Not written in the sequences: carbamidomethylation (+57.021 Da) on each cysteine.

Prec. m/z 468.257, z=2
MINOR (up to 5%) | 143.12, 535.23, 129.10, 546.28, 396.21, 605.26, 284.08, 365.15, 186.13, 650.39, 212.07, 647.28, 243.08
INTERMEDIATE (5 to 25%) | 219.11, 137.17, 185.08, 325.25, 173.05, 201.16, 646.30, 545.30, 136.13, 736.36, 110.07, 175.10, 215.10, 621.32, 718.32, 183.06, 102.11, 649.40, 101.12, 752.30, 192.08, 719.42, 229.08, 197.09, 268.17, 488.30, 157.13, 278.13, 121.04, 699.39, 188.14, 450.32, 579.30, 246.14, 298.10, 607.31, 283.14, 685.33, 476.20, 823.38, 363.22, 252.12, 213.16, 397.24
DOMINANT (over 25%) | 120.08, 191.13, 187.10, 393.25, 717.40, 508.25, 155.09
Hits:
* AFATGYGLK(+8.01), 0.99
Calculated mass: 934.5004 Da | Neutral mass: 934.499 Da | Order not fixed by the main ion series: A1-F2
Identified fragments:
y1 155.09
y2 268.17
y3 325.25
y4 488.30
y5 545.30
y6 646.30
y7 717.40
b2 219.11
y1-H2O 137.17
y7-H2O 699.39
b2-H2O 201.16
a2 191.13
a4 363.22
imm F 120.08
imm Y 136.13
y5 M+1 546.28
y6 M+1 647.28
y7 M+1 718.32

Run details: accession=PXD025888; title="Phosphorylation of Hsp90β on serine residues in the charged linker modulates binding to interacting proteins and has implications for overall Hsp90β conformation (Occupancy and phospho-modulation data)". The sample was taken from Homo sapiens. Acquisition was done on Orbitrap Fusion. MS2 resolution: low (0.5 m/z tolerance).